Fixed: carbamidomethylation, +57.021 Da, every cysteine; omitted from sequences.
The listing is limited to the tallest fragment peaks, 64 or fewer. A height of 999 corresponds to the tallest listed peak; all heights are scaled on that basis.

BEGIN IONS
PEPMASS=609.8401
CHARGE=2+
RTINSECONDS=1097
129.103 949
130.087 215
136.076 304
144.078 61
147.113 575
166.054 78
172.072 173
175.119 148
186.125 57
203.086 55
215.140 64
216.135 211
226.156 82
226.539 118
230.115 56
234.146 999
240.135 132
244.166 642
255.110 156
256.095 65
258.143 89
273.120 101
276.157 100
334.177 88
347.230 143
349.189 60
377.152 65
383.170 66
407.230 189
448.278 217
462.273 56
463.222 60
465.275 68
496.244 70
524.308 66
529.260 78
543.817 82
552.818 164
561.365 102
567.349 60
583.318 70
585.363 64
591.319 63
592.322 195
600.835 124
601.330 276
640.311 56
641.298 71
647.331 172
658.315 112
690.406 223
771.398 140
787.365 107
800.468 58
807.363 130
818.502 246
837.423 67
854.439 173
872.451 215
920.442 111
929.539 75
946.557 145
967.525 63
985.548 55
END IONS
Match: NGTQKEITISK, probability 99%
Bond coverage: 10 of 10
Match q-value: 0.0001
Residues the ladder does not order: none
Interpreted peaks: 147.113 y1 +K, 234.146 y2 +S, 347.230 y3 +I, 448.278 y4 +T, 561.365 y5 +I, 690.406 y6 +E, 818.502 y7 +K, 946.557 y8 +Q, 524.308 y9 2+ +T, 552.818 y10 2+ +G, 172.072 b2 +NG, 273.120 b3 +T, 658.315 b6 +QKE, 771.398 b7 +I, 872.451 b8 +T, 129.103 y1-H2O, 130.087 y1-NH3, 216.135 y2-H2O, 929.539 y8-NH3, 465.275 y8-NH3 2+, 543.817 y10-H2O 2+, 255.110 b3-H2O, 256.095 b3-NH3, 383.170 b4-H2O, 640.311 b6-H2O, 641.298 b6-NH3, 854.439 b8-H2O, 967.525 b9-H2O, 144.078 a2, 600.835 prec-H2O 2+, 601.330 prec-NH3 2+, 215.140 int(IT), 230.115 int(TQ)

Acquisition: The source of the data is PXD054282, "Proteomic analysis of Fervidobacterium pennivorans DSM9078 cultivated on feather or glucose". The specimen is from Fervidobacterium pennivorans DSM 9078. Proteolysis was carried out with trypsin. Acquisition was done on Orbitrap Exploris 480.